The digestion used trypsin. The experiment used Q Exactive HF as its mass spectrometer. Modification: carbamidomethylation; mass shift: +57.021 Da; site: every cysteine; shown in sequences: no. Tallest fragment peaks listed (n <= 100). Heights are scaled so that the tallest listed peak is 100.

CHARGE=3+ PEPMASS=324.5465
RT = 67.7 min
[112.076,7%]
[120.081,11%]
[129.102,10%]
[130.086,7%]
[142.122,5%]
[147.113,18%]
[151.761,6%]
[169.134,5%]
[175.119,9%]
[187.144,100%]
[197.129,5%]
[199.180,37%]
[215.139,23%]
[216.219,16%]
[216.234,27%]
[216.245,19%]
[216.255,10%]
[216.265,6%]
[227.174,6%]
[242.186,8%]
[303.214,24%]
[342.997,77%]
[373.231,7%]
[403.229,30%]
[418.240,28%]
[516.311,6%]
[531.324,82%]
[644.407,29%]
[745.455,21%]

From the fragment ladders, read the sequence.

Precursor: m/z 324.5465; charge: 3+; neutral mass: 970.618 Da.

Stepping through the y ions from the C-terminus, beginning from water plus a proton (19.018):
y1 147.113: +128.095 = K
y2 303.214: +156.101 = R
y3 418.240: +115.026 = D
y4 531.324: +113.084 = L/I
y5 644.407: +113.083 = L/I
y6 745.455: +101.048 = T
Last y ion to whole peptide (MH+): 226.17 = tentatively L/I + L/I

What the steps support is [226.17 Da]TLLDRK; they leave the rest open. Mass does not tell L from I, so L stands for either.

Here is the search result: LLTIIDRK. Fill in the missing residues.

LL weighs 226.168, for the gap of 226.17.
The whole peptide comes to 970.618 Da, against 970.618 measured.

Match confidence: 99%
Peak assignments:
y1: 147.11
y2: 303.21
y3: 418.24
y4: 531.32
y5: 644.41
y6: 745.46
y6^2+: 373.23
b2: 227.17
y1-H2O: 129.10
y1-NH3: 130.09
a2: 199.18
internal LT-CO: 187.14
internal LT-H2O: 197.13
internal LT: 215.14